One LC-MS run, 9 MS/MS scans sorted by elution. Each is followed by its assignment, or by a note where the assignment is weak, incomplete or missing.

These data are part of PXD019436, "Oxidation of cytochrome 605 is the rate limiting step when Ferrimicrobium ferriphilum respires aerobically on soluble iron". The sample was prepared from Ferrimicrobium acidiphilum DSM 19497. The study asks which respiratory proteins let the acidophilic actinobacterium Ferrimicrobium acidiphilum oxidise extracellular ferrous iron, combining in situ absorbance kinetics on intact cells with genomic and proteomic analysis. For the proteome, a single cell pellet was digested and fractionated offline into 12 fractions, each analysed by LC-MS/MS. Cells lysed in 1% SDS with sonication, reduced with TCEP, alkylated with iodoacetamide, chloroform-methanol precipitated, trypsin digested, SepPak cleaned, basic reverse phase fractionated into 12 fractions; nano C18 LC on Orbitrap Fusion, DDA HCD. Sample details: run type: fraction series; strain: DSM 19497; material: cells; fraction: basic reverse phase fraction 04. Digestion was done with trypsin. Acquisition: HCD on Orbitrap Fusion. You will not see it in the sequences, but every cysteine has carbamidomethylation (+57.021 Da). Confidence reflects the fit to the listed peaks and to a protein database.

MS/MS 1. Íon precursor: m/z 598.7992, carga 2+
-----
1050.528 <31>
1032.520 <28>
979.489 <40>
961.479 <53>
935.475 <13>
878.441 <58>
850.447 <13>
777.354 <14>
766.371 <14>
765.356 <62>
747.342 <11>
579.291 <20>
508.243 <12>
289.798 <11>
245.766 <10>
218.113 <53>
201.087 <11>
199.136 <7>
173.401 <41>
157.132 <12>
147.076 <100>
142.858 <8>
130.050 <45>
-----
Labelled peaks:
mz,ion
147.076,y1 +Q
218.113,y2 +A
579.291,b6
765.356,b8 +AD
878.441,b9 +I
979.489,b10 +T
1050.528,b11 +A
130.050,y1-NH3
201.087,y2-NH3
747.342,b8-H2O
961.479,b10-H2O
1032.520,b11-H2O
157.132,a2
850.447,a9
Putative IDs:
  AIGEHAADITAQ (confident, 99%)

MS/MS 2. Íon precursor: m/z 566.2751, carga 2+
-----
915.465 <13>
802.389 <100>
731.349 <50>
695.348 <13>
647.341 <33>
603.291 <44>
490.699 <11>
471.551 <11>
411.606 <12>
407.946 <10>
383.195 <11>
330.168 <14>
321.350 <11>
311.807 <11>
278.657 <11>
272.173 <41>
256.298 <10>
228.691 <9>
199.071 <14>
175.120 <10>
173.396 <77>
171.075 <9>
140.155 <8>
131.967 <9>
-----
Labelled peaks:
mz,ion
175.120,y1 +R
272.173,y2 +P
603.291,y4 +W(ox)E
802.389,y6 +AQ
915.465,y7 +I
330.168,b3 +ESI
199.071,b2-H2O
383.195,b4-H2O
Putative IDs:
  ESIAQW(ox)EPR (likely, 75%)
  something unlisted (unlikely, 25%)

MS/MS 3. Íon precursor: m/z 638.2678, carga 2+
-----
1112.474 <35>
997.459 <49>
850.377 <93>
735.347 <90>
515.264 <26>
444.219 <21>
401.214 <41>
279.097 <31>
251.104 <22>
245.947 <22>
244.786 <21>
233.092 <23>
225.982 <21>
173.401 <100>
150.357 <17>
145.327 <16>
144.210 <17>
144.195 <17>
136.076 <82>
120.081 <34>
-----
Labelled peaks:
mz,ion
401.214,y3 +PQ(deam)R
515.264,y4 +N
735.347,y6 +GY
850.377,y7 +D
997.459,y8 +F
1112.474,y9 +D
279.097,b2 +YD
251.104,a2
120.081,imm(F)
136.076,imm(Y)
Putative IDs:
  YDFDGYNPQ(deam)R (probable, 95%)

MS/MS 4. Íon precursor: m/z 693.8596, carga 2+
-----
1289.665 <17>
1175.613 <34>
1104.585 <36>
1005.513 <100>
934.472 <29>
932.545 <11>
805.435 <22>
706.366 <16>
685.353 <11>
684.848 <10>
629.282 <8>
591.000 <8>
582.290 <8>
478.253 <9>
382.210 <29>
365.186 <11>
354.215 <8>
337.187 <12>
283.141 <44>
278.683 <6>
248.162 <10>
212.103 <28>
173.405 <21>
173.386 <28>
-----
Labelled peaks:
mz,ion
248.162,y2 +TK
1005.513,y9
1289.665,y12 +GVQ
382.210,b4
365.186,b4-NH3
354.215,a4
684.848,prec-H2O^2
685.353,prec-NH3^2
Putative IDs:
  PGVQSVDVDLETK (possible, 45%)
  PGQVSVDVDLETK (unlikely, 15%)
  something unlisted (possible, 40%)
These differ by one swap of neighbours.

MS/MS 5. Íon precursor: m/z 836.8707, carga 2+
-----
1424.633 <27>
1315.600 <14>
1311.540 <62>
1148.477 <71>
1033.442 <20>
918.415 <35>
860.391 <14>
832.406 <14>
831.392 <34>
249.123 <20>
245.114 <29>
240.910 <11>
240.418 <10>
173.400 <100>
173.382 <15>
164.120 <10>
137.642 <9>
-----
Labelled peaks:
mz,ion
831.392,y7
918.415,y8 +S
1033.442,y9 +D
1148.477,y10 +D
1311.540,y11 +Y
1424.633,y12 +I
249.123,b2 +FT
Putative IDs:
  FTIYDDSPVQ(deam)DESR (likely, 80%)
  something unlisted (unlikely, 20%)

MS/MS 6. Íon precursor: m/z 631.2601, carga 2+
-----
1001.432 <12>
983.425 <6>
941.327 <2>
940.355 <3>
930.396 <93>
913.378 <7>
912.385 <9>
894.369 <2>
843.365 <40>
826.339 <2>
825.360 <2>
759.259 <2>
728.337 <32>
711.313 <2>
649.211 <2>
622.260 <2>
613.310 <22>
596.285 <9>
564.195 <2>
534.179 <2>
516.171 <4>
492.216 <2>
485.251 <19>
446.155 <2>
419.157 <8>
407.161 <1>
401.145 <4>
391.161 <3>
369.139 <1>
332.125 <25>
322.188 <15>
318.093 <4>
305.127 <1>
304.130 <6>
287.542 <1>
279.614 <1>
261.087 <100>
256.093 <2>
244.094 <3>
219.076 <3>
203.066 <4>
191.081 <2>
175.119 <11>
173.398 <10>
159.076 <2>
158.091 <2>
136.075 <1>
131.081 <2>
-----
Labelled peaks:
mz,ion
175.119,y1 +R
322.188,y2 +F
485.251,y3 +Y
613.310,y4 +Q
728.337,y5 +D
843.365,y6 +D
930.396,y7 +S
1001.432,y8 +A
261.087,b2 +YN(-nh3)
332.125,b3 +A
419.157,b4 +S
534.179,b5 +D
649.211,b6 +D
158.091,y1-NH3
596.285,y4-NH3
711.313,y5-NH3
825.360,y6-H2O
826.339,y6-NH3
912.385,y7-H2O
913.378,y7-NH3
983.425,y8-H2O
492.216,y8-H2O^2
401.145,b4-H2O
516.171,b5-H2O
759.259,b7-H2O
304.130,a3
391.161,a4
622.260,prec-H2O^2
131.081,AS-CO internal
159.076,AS internal
203.066,SD internal
244.094,DQ internal
256.093,N(-nh3)AS internal
318.093,SDD internal
446.155,SDDQ internal
136.075,imm(Y)
Putative IDs:
  YN(-nh3)ASDDQYFR (likely, 70%)
  something unlisted (unlikely, 30%)

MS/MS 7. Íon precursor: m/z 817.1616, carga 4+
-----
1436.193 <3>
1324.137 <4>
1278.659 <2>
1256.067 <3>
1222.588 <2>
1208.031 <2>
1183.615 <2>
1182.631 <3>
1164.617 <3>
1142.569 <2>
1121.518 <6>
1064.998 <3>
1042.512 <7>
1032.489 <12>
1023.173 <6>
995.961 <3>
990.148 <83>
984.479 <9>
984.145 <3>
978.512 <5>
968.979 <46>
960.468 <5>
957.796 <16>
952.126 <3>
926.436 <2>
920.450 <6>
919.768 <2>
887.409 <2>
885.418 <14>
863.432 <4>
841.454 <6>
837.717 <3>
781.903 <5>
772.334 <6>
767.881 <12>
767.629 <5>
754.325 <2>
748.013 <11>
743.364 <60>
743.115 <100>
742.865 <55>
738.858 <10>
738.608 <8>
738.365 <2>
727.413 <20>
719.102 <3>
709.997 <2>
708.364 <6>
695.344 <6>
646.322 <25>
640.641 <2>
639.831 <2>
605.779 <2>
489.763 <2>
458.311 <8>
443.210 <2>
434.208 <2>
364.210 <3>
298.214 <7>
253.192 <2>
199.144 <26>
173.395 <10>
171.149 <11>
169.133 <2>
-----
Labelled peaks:
mz,ion
458.311,y4
727.413,y7 +PGD
364.210,y7^2
841.454,y8 +N
978.512,y9 +H
489.763,y9^2
1164.617,y11 +SV
1278.659,y12 +N
639.831,y12^2
708.364,y13^2 +H
781.903,y14^2 +F
863.432,y15^2 +Y
920.450,y16^2 +N
968.979,y17^2 +P
646.322,y17^3
1042.512,y18^2 +F
695.344,y18^3
1142.569,y20^2 +SL
1222.588,y21^2 +C
1436.193,y25^2
957.796,y25^3
990.148,y26^3 +P
742.865,y26^4
1023.173,y27^3 +V
767.629,y27^4
199.144,b2 +VV
298.214,b3 +V
1182.631,b11
960.468,y17-NH3^2
171.149,a2
743.115,y26^4+i
743.364,y26^4+2i
767.881,y27^4+i
Putative IDs:
  VVVPPQTTCSLFPNYFHNSVHNPGDIGIR (confident, 99%)

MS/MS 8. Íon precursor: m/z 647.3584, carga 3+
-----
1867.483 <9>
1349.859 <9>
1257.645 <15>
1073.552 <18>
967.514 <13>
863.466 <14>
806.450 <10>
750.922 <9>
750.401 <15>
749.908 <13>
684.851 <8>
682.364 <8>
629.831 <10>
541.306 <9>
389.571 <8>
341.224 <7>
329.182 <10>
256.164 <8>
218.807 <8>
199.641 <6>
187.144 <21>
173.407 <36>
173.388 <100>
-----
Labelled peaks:
mz,ion
682.364,y5
1073.552,y8 +Q(deam)VY
1257.645,y10 +AI
749.908,y12^2 +LQ
806.450,y13^2 +L
863.466,y14^2 +N
329.182,b3 +TLN
684.851,y11-NH3^2
187.144,a2
Putative IDs:
  TLNLLQAIQ(deam)VYIEHQR (likely, 80%)
  something unlisted (unlikely, 20%)

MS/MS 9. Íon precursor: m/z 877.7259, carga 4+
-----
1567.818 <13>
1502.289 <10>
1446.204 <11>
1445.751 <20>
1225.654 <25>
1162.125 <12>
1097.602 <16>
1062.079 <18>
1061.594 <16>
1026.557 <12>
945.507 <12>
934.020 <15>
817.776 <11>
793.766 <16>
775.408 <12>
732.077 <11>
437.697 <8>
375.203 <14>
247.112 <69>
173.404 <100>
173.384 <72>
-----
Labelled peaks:
mz,ion
247.112,y2 +PM
375.203,y3 +K
945.507,y9
1061.594,b20^2
793.766,b23^3 +AEG
1225.654,b24^2 +A
1567.818,y17-H2O
1445.751,b29-NH3^2
1502.289,b30-NH3^2
Putative IDs:
  TKENIVLFIDEIHTLVGAGAAEGAIDAASILKPM (possible, 60%)
  something unlisted (possible, 40%)